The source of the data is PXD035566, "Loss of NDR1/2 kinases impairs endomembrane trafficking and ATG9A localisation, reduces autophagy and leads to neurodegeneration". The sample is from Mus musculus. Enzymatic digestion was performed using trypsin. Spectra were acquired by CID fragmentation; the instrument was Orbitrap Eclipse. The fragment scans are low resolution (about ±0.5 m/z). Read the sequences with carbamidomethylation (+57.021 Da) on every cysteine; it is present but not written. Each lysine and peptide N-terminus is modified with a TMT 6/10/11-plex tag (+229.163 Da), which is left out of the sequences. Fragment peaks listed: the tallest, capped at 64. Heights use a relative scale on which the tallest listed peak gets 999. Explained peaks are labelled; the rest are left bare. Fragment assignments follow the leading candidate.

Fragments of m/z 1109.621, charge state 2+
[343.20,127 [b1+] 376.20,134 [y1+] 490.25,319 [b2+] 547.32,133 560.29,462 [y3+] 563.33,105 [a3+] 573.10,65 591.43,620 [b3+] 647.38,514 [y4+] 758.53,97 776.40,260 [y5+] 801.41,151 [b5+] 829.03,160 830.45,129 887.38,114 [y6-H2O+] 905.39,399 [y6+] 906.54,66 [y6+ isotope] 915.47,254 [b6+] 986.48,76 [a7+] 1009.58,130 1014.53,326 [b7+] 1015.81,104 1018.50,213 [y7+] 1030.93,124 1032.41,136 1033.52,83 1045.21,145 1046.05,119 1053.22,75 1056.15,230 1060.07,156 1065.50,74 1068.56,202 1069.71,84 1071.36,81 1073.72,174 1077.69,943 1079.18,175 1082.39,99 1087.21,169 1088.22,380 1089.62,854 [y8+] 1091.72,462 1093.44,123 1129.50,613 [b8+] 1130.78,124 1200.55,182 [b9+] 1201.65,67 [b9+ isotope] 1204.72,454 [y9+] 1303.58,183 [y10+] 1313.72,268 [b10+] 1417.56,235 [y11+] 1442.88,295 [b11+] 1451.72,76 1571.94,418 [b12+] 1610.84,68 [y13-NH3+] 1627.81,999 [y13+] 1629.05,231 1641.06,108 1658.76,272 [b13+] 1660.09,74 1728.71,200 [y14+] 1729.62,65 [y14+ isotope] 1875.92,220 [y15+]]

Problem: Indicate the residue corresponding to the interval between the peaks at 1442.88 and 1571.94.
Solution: Between the peaks lies a gap of 129.06, matching glutamate (E), for which the residue mass is 129.04.

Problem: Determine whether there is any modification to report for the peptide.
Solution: No modifications to list.

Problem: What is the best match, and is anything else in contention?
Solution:
1. LFTPLNVDAIEESPSK, confident

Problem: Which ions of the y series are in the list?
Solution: y1, y3, y4, y5, y6, y7, y8, y9, y10, y11, y13, y14 and y15.